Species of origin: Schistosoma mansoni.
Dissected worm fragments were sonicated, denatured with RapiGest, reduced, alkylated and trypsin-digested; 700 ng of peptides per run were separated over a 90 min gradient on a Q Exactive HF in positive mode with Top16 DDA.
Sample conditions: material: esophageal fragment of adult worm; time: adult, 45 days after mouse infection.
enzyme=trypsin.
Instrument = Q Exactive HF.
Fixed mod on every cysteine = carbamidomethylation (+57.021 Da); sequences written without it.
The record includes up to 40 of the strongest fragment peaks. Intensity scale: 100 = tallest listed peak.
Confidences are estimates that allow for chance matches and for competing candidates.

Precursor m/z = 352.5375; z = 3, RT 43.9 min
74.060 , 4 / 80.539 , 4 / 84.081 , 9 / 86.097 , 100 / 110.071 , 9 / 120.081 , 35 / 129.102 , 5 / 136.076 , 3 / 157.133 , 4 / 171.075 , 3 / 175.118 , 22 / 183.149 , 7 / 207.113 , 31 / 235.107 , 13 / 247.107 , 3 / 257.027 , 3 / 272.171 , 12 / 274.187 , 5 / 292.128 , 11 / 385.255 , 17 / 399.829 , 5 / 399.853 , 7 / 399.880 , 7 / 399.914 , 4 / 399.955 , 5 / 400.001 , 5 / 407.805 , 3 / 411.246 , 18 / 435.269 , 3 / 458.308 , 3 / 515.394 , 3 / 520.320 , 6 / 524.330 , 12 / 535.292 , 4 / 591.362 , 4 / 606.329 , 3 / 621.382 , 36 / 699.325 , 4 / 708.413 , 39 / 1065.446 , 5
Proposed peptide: ISFSPIHVR
Confidence in the match: 99%
Modifications: none
Molecular formula: C49H78N14O12
Calculated monoisotopic mass: 1054.5924 Da
Precursor mass error: -1.6 ppm
Intensity explained: 67%
Bonds covered: 6 of 8
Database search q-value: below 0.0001
Fragment ions: imm L/I 86.097, y6 708.413, y5 621.382, imm F 120.081, int SF-CO 207.113, y1 175.118, y3 411.246, int SF 235.107, y4 524.330, imm H 110.071, y2 274.187